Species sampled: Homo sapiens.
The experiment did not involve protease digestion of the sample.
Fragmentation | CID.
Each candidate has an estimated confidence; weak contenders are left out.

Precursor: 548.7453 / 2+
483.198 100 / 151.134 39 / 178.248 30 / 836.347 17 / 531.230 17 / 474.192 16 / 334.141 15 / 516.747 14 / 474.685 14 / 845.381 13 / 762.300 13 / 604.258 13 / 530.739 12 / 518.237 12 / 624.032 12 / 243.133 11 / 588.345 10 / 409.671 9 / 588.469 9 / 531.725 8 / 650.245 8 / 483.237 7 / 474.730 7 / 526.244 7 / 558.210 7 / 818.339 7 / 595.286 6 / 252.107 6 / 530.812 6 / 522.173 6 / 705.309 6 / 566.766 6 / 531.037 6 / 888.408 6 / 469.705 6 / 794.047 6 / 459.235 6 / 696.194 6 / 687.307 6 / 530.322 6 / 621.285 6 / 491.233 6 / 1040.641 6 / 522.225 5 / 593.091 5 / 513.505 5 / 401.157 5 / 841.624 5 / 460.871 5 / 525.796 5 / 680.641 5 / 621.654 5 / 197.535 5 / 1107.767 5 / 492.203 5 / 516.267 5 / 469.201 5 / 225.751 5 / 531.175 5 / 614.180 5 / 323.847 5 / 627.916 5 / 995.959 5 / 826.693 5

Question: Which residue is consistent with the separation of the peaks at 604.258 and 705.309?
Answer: With a residue mass of 101.048, threonine (T) matches the gap of 101.051.

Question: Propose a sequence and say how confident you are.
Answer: NHSHQTMEL
How sure: very high

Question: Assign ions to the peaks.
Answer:
243.133: y(2)-18
252.107: b(2)
409.671: b(7)-18^2
474.192: b(8)-18^2
474.685: b(8)-17^2
483.198: b(8)^2
604.258: b(5)
621.285: y(5)
705.309: b(6)
818.339: b(7)-18
836.347: b(7)
845.381: y(7)

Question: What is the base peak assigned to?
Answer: m/z 483.198 = b(8)^2; the first 8 residues (NHSHQTME), charge 2+.

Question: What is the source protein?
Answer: E3 ubiquitin-protein ligase RNF19A (RNF19A, Q9NV58), residues 822 to 830.

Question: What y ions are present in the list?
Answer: y5 and y7.

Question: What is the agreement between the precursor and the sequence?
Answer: The calculated m/z equals 548.7456; accordingly, the error equals -0.6 ppm.